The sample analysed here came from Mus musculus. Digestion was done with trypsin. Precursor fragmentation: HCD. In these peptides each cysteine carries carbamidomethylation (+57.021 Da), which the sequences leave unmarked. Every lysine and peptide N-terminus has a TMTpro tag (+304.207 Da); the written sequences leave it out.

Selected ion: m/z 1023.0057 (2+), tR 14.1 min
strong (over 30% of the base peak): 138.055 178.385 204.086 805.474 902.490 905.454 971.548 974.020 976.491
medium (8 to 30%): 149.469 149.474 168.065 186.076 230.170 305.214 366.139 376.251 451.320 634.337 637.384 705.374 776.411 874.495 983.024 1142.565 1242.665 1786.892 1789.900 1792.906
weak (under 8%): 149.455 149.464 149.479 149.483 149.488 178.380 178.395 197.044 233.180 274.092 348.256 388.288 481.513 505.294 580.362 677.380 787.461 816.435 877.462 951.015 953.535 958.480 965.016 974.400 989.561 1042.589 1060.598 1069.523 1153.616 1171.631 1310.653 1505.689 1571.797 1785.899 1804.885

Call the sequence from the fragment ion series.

Neutral precursor mass: 2043.997 Da, from m/z 1023.0057 at charge 2+.

We read the y series from the C-terminus, starting from water plus a proton (19.018):
y1 451.320: +432.302 = K(+304.21)
y2 580.362: +129.042 = E
y3 637.384: +57.022 = G
y5 805.474: +168.090 = a mass that would fit A + P
y? 1069.523: +264.049 = a gap, not read here
Gap between the last y ion and the whole peptide (MH+): 975.48 = a gap, not read here

b ions, from the N-terminus, starting at a proton (1.007):
b1 376.251: +375.244 = A with the terminal +304.21
b2 505.294: +129.043 = E
b3 634.337: +129.043 = E
b4 705.374: +71.037 = A
b5 776.411: +71.037 = A
b6 905.454: +129.043 = E
b7 976.491: +71.037 = A

Together the steps give AEEAAEA<gap 264.049><gap 168.090>GEK, with each open stretch written as its mass.

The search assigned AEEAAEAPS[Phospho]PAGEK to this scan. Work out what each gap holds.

264.049: PS[Phospho], 264.051 by calculation
168.090: PA, 168.090 by calculation
Peptide mass: 2044.001 Da (calculated).

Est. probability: 0.99
Peak identities: 451.320 -> y1; 580.362 -> y2; 637.384 -> y3; 805.474 -> y5; 1069.523 -> y7; 376.251 -> b1; 505.294 -> b2; 634.337 -> b3; 705.374 -> b4; 776.411 -> b5; 905.454 -> b6; 976.491 -> b7; 787.461 -> y5-H2O; 874.495 -> y6-H3PO4; 971.548 -> y7-H3PO4; 1042.589 -> y8-H3PO4; 1171.631 -> y9-H3PO4; 1242.665 -> y10-H3PO4; 1571.797 -> y13-H3PO4; 958.480 -> b7-H2O; 1142.565 -> b9-H3PO4; 1310.653 -> b11-H3PO4; 348.256 -> a1; 677.380 -> a4; 877.462 -> a6; 974.020 -> precursor-H3PO4^2+; 305.214 -> cleaved tag